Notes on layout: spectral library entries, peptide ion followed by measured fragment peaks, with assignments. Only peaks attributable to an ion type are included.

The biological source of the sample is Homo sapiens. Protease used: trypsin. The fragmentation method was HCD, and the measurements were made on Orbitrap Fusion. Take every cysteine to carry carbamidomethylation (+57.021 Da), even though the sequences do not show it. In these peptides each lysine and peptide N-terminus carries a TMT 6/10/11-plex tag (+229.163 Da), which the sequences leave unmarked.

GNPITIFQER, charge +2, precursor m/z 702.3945
120.080=20 <immonium F>,
158.092=7 <y1-NH3+>,
175.118=39 <y1+>,
230.169=100 <tag ion>,
287.191=12 <b1+>,
373.238=18 <a2+>,
401.233=31 <b2+>,
498.282=6 <b3+>,
611.370=13 <b4+>,
712.417=23 <b5+>,
793.419=9 <y6+>,
825.496=12 <b6+>,
972.560=7 <b7+>,
1003.554=25 <y8+>,
1117.589=7 <y9+>
Match probability: 0.99